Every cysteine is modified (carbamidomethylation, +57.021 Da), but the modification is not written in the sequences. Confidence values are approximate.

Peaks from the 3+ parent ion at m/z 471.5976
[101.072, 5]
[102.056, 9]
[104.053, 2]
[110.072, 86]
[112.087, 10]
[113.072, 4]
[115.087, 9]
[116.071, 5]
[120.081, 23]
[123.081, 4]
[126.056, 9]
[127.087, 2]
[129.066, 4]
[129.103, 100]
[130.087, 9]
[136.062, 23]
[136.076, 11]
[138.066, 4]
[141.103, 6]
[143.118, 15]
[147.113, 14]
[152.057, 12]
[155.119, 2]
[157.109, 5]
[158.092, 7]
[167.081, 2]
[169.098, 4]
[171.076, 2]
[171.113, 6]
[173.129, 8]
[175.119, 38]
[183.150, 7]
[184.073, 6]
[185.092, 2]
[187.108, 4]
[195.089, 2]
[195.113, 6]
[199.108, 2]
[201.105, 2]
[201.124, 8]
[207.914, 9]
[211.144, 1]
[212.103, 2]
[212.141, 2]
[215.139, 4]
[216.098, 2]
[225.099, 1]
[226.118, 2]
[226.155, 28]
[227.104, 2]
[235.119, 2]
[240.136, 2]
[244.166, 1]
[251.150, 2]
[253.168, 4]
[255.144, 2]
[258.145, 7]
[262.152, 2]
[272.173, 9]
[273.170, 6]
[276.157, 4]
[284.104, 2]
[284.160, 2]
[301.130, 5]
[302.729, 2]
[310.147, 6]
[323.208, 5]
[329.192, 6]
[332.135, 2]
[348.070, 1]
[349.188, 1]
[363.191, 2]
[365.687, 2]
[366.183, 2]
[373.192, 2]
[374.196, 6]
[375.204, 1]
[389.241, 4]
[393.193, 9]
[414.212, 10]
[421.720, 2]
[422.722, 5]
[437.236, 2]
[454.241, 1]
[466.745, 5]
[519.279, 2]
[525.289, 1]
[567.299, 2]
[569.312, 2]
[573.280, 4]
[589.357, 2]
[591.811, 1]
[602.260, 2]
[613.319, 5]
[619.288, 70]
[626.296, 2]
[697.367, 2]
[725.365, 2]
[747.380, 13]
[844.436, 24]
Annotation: Imm-E = 102.056; Imm-H = 110.072; y1-H2O = 129.103; y1-NH3 = 130.087; Imm-Y = 136.076; y1 = 147.113; y2-H2O = 258.145; y2 = 276.157; b6++ = 363.191; y3 = 389.241; b3 = 414.212; y5 = 589.357; b5 = 626.296; a6 = 697.367; b6 = 725.365
Match: LYHPDVVSLIEK 99%
PTMs: none
Intensity explained: 33%
Bonds covered: 7 of 11
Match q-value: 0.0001
Taxon: Neurospora crassa
Neutral mass: 1411.771 Da
Stretches of unproven order: L1-H3, P4-D5, S8-L9

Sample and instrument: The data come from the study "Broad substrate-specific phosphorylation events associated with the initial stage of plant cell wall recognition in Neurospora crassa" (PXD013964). The analysed material came from Neurospora crassa. Experimental condition: strain: FGSC 2489; genotype: wild type; medium: Vogel's salts, pre-grown on 2% sucrose; treatment: D-xylose; dose: 2 mM; time: 2 minute; extract: IMAC phosphopeptide enrichment. Digestion of the proteins employed trypsin. The experiment used Q Exactive as its mass spectrometer.